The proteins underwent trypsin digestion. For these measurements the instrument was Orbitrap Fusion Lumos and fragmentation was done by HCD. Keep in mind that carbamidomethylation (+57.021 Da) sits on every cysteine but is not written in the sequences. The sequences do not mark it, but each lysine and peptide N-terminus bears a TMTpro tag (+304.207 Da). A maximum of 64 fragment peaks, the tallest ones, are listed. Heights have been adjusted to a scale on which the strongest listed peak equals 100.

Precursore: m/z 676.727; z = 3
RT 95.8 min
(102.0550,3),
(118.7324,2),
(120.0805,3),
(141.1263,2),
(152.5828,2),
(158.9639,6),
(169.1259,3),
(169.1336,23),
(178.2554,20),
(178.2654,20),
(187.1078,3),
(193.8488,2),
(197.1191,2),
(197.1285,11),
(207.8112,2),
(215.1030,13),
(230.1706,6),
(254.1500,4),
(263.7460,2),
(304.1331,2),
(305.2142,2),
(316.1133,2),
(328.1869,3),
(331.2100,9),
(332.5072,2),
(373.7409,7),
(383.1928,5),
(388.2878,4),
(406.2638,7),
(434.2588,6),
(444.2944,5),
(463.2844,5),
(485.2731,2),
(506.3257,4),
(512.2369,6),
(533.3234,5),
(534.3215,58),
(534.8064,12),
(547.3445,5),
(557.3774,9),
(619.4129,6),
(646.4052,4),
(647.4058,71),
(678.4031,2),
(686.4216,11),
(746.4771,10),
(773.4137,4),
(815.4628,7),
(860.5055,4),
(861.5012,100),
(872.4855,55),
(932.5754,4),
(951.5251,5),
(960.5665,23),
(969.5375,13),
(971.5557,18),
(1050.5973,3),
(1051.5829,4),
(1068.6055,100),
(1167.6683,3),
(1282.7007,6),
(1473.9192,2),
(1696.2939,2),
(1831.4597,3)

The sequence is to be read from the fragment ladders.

The precursor appears at m/z 676.727 with charge 3+; its neutral mass is 2027.159 Da.

y ladder from the C-terminus, baseline water + proton = 19.018:
y 331.2100: +312.1922 = a mass that would fit R + R
y 444.2944: +113.0844 = L/I
y 557.3774: +113.0830 = L/I
y 686.4216: +129.0442 = E
y 815.4628: +129.0412 = E
y 872.4855: +57.0227 = G
y 971.5557: +99.0702 = V
y 1068.6055: +97.0498 = P
y 1167.6683: +99.0628 = V
y 1282.7007: +115.0324 = D
Mass difference, last y ion to MH+: 745.47 = a stretch of undetermined residues

With a proton (1.007) as the starting point, the b ladder from the N-terminus reads:
b1 406.2638: +405.2565 = T with the terminal +304.21
b2 463.2844: +57.0206 = G
b3 534.3215: +71.0371 = A
b4 647.4058: +113.0843 = L/I
b5 746.4771: +99.0713 = V
b6 861.5012: +115.0241 = D
b7 960.5665: +99.0653 = V

These steps get as far as TGALVDVPVGEELL<gap 312.1922>, leaving the gaps open. Leu and Ile weigh the same, so both are written L.

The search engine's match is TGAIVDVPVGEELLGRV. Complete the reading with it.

GRV accounts for the 312.1922 gap (calc. 312.191).
Whole peptide: calculated 2027.159 Da, measured 2027.159.

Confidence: 99%
Assignments:
102.0550	imm E
169.1336	int VP-CO
187.1078	int VD-CO
197.1285	int VP
215.1030	int VD
254.1500	int PVG
305.2142	cleaved tag
316.1133	int GEE
328.1869	int IVD
331.2100	y_3
383.1928	int PVGE
406.2638	b_1
444.2944	y_4
463.2844	b_2
506.3257	a_3
512.2369	int PVGEE
534.3215	b_3
534.8064	y_10^2
557.3774	y_5
619.4129	a_4
647.4058	b_4
686.4216	y_6
746.4771	b_5
815.4628	y_7
861.5012	b_6
872.4855	y_8
932.5754	a_7
960.5665	b_7
971.5557	y_9
1050.5973	y_10-H2O
1051.5829	y_10-NH3
1068.6055	y_10
1167.6683	y_11
1282.7007	y_12